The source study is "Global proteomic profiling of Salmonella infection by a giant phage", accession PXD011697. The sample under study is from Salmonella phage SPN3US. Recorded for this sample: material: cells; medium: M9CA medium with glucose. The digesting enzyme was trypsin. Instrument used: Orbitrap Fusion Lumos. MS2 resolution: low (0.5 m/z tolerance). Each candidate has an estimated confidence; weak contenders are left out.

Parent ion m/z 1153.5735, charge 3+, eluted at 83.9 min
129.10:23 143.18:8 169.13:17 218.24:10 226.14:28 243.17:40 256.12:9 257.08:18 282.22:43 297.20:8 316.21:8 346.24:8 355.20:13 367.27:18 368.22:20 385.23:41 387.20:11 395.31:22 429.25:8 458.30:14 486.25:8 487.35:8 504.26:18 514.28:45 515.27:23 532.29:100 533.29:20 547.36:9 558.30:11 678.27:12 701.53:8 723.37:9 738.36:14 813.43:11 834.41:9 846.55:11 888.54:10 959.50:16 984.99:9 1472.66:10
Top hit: AANKFPAIIYGGSEAPIAIELDHDQVM[Oxidation]NMQAK
Match probability: 55%
Alternatives: AANKFPAIIYGGSEAPIAIELDHDQVMNM[Oxidation]QAK (35%)
Matched peaks (first sequence): y2+ = 218.24 | y3+ = 346.24 | y6+ = 738.36 | y12++ = 723.37 | y17++ = 984.99 | b2+ = 143.18 | b3+ = 257.08 | b4+ = 385.23 | b5+ = 532.29 | b8+ = 813.43 | b4-H2O+ = 367.27 | b4-NH3+ = 368.22 | b5-H2O+ = 514.28 | a5+ = 504.26 | y1-H2O+ or b3++ = 129.10 | b5+ iso1 = 533.29